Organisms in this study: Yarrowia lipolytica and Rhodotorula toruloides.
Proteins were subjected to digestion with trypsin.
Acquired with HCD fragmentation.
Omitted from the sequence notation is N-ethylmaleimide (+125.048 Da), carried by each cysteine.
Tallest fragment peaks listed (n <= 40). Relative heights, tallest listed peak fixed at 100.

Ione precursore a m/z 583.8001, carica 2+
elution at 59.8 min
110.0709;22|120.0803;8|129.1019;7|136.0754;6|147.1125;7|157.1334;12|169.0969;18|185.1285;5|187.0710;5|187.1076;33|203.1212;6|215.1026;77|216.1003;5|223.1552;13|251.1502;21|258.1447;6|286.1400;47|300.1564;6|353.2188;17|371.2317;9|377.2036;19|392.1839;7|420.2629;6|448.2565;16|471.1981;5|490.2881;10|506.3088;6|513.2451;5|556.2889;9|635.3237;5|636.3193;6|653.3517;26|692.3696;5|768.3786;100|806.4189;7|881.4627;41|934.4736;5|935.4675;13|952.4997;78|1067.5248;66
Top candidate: VDAIDYLTEK
Confidence in the match: 99%
Other contenders: none
Modifications: none
Elemental formula: C52H83N11O19
Share of listed intensity explained: 75%
Backbone bonds with an ion: 8 of 9
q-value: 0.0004
Assigned peaks:
- 768.3786: y6
- 952.4997: y8
- 215.1026: b2
- 1067.5248: y9
- 286.1400: b3
- 881.4627: y7
- 187.1076: a2
- 653.3517: y5
- 377.2036: y3
- 935.4675: y8-NH3
- 157.1334: AI-CO internal
- 490.2881: y4
- 129.1019: y1-H2O
- 147.1125: y1
- 392.1839: IDY internal
- 136.0754: immonium Y
- 300.1564: DAI internal
- 258.1447: a3
- 636.3193: y5-NH3
- 185.1285: AI internal
- 187.0710: DA internal